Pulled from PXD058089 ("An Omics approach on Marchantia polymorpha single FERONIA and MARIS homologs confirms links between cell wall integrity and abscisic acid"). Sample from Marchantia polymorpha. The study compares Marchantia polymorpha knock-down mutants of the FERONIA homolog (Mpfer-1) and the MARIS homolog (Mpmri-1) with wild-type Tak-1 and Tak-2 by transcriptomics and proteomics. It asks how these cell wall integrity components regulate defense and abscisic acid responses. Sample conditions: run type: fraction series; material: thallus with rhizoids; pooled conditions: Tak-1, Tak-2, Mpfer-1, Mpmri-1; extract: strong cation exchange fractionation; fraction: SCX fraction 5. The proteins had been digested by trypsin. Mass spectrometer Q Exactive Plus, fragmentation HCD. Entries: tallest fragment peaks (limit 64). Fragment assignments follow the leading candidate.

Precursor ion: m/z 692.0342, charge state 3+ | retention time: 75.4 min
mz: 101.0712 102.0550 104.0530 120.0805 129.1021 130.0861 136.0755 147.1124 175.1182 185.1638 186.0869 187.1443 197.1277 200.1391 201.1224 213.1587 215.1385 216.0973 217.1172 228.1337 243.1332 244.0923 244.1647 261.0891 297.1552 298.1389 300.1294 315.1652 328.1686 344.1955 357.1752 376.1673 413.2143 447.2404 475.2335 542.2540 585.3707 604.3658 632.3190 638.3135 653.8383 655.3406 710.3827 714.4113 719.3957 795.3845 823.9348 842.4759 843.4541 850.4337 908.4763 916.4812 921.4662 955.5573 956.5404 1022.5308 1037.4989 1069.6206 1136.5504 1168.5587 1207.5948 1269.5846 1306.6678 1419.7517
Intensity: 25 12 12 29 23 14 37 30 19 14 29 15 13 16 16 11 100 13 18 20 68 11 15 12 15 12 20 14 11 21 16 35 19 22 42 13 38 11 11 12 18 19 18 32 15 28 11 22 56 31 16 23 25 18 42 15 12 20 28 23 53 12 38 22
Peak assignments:
y1	147.1124
y5	604.3658
y6	719.3957
y7	850.4337
y8	921.4662
y9	1022.5308
y10	1136.5504
y11	1207.5948
y12	1306.6678
y12++	653.8383
y13	1419.7517
y13++	710.3827
y15++	823.9348
y17++	916.4812
b2	243.1332
b3	357.1752
b5	542.2540
b6	655.3406
y1-H2O	129.1021
y1-NH3	130.0861
b6-NH3	638.3135
a2	215.1385
int(NAN)	300.1294
int(NANI)	413.2143
immonium E	102.0550
immonium M	104.0530
Sequence: IENANILVANTAMDTDKIK (99%)
Elemental formula: C88H152N24O31S; Monoisotopic mass: 2073.0776 Da; Mass error: +1.5 ppm; Cleavages seen: 14 of 18; Measured neutral mass: 2073.081 Da